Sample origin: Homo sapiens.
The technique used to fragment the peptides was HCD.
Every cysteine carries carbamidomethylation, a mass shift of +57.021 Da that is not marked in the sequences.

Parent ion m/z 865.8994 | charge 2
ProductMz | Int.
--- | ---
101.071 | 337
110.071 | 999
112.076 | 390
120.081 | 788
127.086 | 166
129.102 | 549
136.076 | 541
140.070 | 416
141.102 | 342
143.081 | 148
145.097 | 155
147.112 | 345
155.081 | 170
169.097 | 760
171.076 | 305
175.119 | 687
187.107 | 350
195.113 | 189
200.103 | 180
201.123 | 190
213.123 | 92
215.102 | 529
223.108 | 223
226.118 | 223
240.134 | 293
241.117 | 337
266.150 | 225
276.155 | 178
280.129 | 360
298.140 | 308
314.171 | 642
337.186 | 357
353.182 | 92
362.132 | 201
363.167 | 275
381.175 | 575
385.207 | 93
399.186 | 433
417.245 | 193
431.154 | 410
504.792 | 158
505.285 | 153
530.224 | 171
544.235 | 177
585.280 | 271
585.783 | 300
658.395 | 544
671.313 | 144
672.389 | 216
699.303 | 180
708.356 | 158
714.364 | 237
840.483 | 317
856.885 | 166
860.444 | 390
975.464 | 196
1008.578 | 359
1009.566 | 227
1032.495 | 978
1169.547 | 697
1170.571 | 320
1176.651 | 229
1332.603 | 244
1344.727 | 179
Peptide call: [Acetyl]-PTGTYHGDSDLQLER
Certainty: 0.99
Calculated monoisotopic mass: 1729.7907 Da; Bonds covered: 11 of 14; Precursor neutral mass: 1729.784 Da
Peak assignments: imm Q at 101.071 | imm H at 110.071 | a1 at 112.076 | imm Y at 136.076 | b1 at 140.070 | y1 at 175.119 | a2 at 213.123 | b2-H2O at 223.108 | b2 at 241.117 | b3-H2O at 280.129 | b3 at 298.140 | b4-H2O at 381.175 | b4 at 399.186 | y3 at 417.245 | b5-H2O at 544.235 | y10++ at 585.280 | y10++ isotope at 585.783 | y5 at 658.395 | a6 at 671.313 | b6 at 699.303 | precursor-H2O++ at 856.885 | y7 at 860.444 | y8 at 975.464 | y9 at 1032.495 | y10 at 1169.547 | y11 at 1332.603